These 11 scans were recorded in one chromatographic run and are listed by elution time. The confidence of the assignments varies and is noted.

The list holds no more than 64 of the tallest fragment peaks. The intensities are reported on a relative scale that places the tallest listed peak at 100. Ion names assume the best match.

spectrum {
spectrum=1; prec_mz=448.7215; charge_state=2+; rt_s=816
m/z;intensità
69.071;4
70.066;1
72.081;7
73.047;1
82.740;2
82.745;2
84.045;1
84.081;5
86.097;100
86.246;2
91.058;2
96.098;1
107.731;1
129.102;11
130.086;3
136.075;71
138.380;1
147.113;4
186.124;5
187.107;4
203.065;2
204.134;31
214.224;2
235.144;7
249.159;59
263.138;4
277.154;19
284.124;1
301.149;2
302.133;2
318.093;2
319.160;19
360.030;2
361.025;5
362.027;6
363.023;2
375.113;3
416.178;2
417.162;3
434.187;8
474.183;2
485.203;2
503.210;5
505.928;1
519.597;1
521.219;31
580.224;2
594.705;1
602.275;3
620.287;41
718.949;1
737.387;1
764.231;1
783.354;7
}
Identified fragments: [(147.11, "y(1)"), (204.13, "y(2)"), (203.07, "b(2)"), (318.09, "b(3)"), (580.22, "b(5)"), (129.10, "y(1)-H2O"), (130.09, "y(1)-NH3"), (186.12, "y(2)-H2O"), (187.11, "y(2)-NH3"), (235.14, "int YV-CO"), (263.14, "int YV"), (72.08, "V immonium"), (84.08, "K-NH3 immonium"), (86.10, "L/I immonium"), (136.08, "Y immonium")]
Rank 1: DSDYVLGK
Reliability: 95%
Competing matches: none found

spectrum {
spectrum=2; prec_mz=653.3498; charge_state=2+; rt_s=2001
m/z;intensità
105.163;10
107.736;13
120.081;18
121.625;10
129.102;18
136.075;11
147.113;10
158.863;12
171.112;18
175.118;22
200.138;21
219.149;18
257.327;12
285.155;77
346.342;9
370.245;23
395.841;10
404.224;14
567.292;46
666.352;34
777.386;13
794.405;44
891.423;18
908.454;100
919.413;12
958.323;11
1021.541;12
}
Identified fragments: [(175.12, "y(1)"), (404.22, "y(3)"), (567.29, "y(4)"), (666.35, "y(5)"), (794.41, "y(6)"), (908.45, "y(7)"), (1021.54, "y(8)"), (171.11, "b(2)"), (285.16, "b(3)"), (777.39, "y(6)-NH3"), (891.42, "y(7)-NH3"), (136.08, "Y immonium")]
Rank 1: LGNINQVYTQR
Reliability: 99%
Competing matches: none found

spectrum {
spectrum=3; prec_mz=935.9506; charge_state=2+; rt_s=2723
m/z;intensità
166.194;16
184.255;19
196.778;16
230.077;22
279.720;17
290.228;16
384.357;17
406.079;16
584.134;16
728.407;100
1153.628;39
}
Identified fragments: [(728.41, "y(6)"), (1153.63, "y(10)"), (230.08, "b(3)")]
Rank 1: GGDASTDNPTNIPHFLSK
Reliability: 60%
Competing matches: another sequence or form - 40%

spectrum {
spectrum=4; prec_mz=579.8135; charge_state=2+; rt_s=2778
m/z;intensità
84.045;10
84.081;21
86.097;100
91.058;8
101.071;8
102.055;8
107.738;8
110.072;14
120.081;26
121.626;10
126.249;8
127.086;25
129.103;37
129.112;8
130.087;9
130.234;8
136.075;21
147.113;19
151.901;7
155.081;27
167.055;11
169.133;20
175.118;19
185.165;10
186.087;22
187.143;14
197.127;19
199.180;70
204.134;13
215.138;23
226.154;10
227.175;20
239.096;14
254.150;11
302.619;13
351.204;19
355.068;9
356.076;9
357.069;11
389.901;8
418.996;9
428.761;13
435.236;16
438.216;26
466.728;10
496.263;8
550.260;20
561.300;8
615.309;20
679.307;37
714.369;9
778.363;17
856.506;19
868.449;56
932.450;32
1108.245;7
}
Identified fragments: [(175.12, "y(1)"), (435.24, "y(3)"), (550.26, "y(4)"), (679.31, "y(5)"), (778.36, "y(6)"), (438.22, "y(7)++"), (932.45, "y(8)"), (466.73, "y(8)++"), (227.18, "b(2)"), (615.31, "y(5)-CH4SO"), (868.45, "y(8)-CH4SO"), (199.18, "a(2)"), (254.15, "int GPV"), (84.05, "E-H2O immonium"), (86.10, "L/I immonium"), (102.06, "E immonium"), (129.11, "R immonium")]
Rank 1: LLGPVEDIM[+15.9949]R
Reliability: 99%
Competing matches: none found

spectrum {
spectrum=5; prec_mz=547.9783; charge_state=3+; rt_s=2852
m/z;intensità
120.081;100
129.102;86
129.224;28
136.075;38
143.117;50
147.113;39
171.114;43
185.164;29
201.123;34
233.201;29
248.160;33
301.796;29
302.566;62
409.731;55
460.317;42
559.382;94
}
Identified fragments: [(147.11, "y(1)"), (248.16, "y(2)"), (460.32, "y(4)"), (559.38, "y(5)"), (171.11, "b(2)"), (129.10, "y(1)-H2O"), (143.12, "a(2)")]
Rank 1: AVGVQATENGGVVVITK
Reliability: 90%
Competing matches: none found

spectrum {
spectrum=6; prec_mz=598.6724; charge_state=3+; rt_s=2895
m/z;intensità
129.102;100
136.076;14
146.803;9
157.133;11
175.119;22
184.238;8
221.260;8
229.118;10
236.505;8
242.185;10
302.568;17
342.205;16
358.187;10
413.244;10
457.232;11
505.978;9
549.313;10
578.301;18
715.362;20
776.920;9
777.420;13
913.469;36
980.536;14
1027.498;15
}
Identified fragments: [(175.12, "y(1)"), (578.30, "y(5)"), (715.36, "y(6)"), (358.19, "y(6)++"), (913.47, "y(8)"), (457.23, "y(8)++"), (1027.50, "y(9)"), (776.92, "y(14)++"), (242.19, "b(2)"), (777.42, "y(14)++ iso1")]
Rank 1: LKLDLLANPTHGAQFR
Reliability: 90%
Competing matches: none found

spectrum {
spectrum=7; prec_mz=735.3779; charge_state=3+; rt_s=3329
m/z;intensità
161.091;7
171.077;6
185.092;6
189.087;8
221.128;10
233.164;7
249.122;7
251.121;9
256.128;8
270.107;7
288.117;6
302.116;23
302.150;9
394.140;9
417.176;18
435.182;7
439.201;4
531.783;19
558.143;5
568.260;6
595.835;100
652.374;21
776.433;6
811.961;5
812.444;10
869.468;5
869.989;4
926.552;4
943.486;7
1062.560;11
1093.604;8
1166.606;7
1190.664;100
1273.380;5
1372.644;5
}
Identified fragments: [(1093.60, "y(10)"), (1190.66, "y(11)"), (595.84, "y(11)++"), (652.37, "y(12)++"), (776.43, "y(14)++"), (811.96, "y(15)++"), (869.47, "y(16)++"), (189.09, "b(2)"), (171.08, "b(2)-H2O"), (302.12, "b(3)-H2O"), (161.09, "a(2)"), (221.13, "int TF-CO"), (249.12, "int TF"), (270.11, "int DAT-H2O"), (288.12, "int DAT"), (394.14, "int MFD")]
Rank 1: STMFDATFIPGGPHVETLRK
Reliability: 90%
Competing matches: none found

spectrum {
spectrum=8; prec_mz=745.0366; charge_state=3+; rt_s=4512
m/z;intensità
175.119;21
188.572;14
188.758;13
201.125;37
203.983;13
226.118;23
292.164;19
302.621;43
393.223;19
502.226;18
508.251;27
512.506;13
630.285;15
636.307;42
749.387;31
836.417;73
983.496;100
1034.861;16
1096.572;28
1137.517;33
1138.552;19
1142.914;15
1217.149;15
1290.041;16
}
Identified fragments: [(175.12, "y(1)"), (393.22, "y(3)"), (508.25, "y(4)"), (636.31, "y(5)"), (749.39, "y(6)"), (836.42, "y(7)"), (983.50, "y(8)"), (1096.57, "y(9)"), (292.16, "b(2)"), (1137.52, "b(9)"), (201.13, "int SL"), (226.12, "int PQ"), (502.23, "int PQFE"), (630.29, "int PQFEQ")]
Rank 1: KYPQFEQSEIFSLQDAFR
Reliability: 99%
Competing matches: none found

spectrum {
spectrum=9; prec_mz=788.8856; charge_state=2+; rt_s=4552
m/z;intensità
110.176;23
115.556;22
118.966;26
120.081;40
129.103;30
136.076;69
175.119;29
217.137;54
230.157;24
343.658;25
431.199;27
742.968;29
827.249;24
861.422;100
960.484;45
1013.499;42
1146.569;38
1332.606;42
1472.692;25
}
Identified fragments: [(175.12, "y(1)"), (861.42, "y(7)"), (960.48, "y(8)"), (1146.57, "y(9)"), (431.20, "b(4)"), (217.14, "a(2)")]
Rank 1: MLGEWVGLC[+57.0215]QLDR
Reliability: 90%
Competing matches: none found

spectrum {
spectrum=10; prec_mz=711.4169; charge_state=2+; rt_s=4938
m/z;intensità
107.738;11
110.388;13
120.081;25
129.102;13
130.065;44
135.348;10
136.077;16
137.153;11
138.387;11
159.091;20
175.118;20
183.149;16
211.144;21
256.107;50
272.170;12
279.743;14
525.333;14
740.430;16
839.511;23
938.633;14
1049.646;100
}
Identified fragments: [(175.12, "y(1)"), (272.17, "y(2)"), (740.43, "y(6)"), (839.51, "y(7)"), (1049.65, "y(9)"), (525.33, "y(9)++"), (256.11, "b(2)-H2O"), (183.15, "int PL-CO"), (211.14, "int PL"), (159.09, "W immonium")]
Rank 1: WSVPLVQNLLPR
Reliability: 90%
Competing matches: none found

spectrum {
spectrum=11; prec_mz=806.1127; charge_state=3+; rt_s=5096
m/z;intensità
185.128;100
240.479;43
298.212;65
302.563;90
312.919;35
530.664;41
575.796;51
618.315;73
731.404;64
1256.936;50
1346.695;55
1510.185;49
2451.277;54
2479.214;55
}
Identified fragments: [(618.32, "y(5)"), (731.40, "y(6)"), (185.13, "b(2)"), (298.21, "b(3)")]
Rank 1: ALLVGVFQNQPLEYILSQQQK
Reliability: 60%
Competing matches: another sequence or form - 40%

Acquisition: The biological source of the sample is Aspergillus brasiliensis CBS 101740. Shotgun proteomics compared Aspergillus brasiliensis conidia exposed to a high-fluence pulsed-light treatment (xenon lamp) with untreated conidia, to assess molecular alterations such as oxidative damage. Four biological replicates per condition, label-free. Digest: trypsin. The instrument used was Q Exactive HF.